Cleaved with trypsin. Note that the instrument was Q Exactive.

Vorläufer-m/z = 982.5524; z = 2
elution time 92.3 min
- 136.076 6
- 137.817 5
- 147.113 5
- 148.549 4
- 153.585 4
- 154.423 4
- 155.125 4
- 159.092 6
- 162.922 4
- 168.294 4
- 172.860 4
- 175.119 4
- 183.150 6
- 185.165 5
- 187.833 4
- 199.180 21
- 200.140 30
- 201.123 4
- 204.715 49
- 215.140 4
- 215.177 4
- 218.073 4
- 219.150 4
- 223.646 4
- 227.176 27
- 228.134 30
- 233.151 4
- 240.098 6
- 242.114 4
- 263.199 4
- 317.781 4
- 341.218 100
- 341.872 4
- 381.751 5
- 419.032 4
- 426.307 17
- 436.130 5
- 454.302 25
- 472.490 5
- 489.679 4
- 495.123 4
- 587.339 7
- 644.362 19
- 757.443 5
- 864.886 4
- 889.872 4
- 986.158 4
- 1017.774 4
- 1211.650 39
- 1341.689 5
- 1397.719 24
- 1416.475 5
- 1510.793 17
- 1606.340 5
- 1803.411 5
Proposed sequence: no peptide assigned